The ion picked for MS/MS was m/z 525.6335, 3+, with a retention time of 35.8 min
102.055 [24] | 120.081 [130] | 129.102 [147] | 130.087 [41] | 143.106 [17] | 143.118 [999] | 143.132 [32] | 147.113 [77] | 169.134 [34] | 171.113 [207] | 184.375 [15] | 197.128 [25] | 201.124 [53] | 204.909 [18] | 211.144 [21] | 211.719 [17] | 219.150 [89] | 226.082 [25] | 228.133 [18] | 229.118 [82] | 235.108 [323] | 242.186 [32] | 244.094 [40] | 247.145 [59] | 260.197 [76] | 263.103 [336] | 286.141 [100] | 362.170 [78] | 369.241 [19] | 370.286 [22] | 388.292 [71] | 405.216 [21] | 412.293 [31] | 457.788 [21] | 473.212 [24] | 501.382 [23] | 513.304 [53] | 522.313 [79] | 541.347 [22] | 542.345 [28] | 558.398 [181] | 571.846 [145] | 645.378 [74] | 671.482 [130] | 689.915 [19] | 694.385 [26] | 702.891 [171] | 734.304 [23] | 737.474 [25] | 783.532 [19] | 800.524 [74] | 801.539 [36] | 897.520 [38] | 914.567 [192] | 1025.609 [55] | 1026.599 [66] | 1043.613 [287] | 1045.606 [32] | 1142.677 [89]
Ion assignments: 147.113 (y1), 260.197 (y2), 388.292 (y3), 501.382 (y4), 558.398 (y5), 671.482 (y6), 800.524 (y7), 914.567 (y8), 457.788 (y8²⁺), 1043.613 (y9), 522.313 (y9²⁺), 1142.677 (y10), 571.846 (y10²⁺), 645.378 (y11²⁺), 702.891 (y12²⁺), 171.113 (b2), 286.141 (b3), 129.102 (y1-H2O), 130.087 (y1-NH3), 242.186 (y2-H2O), 1025.609 (y9-H2O), 513.304 (y9-H2O²⁺), 694.385 (y12-NH3²⁺), 143.118 (a2), 201.124 (int. ID-CO), 219.150 (int. FV-CO), 226.082 (int. EN-H2O), 229.118 (int. ID), 235.108 (int. DF-CO), 244.094 (int. EN), 247.145 (int. FV), 263.103 (int. DF), 362.170 (int. DFV), 412.293 (int. LGLK), 102.055 (imm E), 120.081 (imm F)
Peptide: GIDFVENELGLKLK, 0.50; GIDFVENELGLKIK, 0.50
These differ only by I and L, which have the same mass.
Precursor neutral mass: 1573.879 Da

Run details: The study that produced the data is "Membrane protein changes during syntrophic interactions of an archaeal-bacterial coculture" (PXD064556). Organisms in this study: Nitratidesulfovibrio vulgaris str. Hildenborough and Methanococcus maripaludis S2. Sample conditions: treatment: monoculture; material: whole cells; medium: CCMA medium, anaerobic, 37 °C; time: stationary phase. Cleaved with trypsin. Acquisition: HCD on Orbitrap Exploris 480.